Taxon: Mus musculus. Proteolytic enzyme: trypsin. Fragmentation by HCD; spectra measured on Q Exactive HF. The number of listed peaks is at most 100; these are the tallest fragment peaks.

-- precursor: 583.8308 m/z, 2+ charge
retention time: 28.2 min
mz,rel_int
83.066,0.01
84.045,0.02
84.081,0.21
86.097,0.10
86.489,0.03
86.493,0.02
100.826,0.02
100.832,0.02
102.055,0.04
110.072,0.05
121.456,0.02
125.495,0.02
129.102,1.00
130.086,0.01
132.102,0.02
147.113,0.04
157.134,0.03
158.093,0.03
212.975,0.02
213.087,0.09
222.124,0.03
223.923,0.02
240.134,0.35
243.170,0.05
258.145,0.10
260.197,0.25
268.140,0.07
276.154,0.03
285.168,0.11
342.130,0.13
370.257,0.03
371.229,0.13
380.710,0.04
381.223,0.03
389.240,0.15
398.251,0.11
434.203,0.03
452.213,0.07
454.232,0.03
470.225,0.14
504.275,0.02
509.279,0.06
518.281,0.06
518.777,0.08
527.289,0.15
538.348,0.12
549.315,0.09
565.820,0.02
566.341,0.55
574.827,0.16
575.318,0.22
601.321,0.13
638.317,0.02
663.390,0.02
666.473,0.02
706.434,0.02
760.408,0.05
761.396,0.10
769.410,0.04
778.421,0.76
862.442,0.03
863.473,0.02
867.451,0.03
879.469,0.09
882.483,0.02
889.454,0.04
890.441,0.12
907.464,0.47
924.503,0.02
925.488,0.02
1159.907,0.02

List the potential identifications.
QRLPAPDEKI
ID confidence: 0.99
Also possible: n/a

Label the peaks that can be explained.
84.045 is imm(E-H2O); 84.081 is imm(K-NH3); 86.097 is imm(L/I); 102.055 is imm(E); 132.102 is y1; 213.087 is int(PD); 240.134 is int(EK-H2O); 243.170 is y2-NH3; 258.145 is int(EK); 260.197 is y2; 268.140 is b2-NH3; 285.168 is b2; 342.130 is int(PDE); 370.257 is a3; 371.229 is y3-H2O; 380.710 is b7-H2O++; 381.223 is b3-NH3; 389.240 is y3; 398.251 is b3; 454.232 is b8++; 470.225 is int(PDEK); 509.279 is b9-H2O++; 518.281 is b9++; 538.348 is a5; 549.315 is b5-NH3; 566.341 is b5; 574.827 is parent-H2O++; 575.318 is parent-NH3++; 601.321 is y5; 638.317 is int(PAPDEK); 663.390 is b6; 760.408 is b7-H2O; 761.396 is b7-NH3; 769.410 is y7; 778.421 is b7; 879.469 is a8; 882.483 is y8; 889.454 is b8-H2O; 890.441 is b8-NH3; 907.464 is b8

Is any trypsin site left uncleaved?
2, after R2 and K9.

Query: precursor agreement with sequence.
From the calculated m/z, 583.8300, an error of +1.3 ppm follows.

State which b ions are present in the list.
b2, b3, b5, b6, b7, b8 and b9.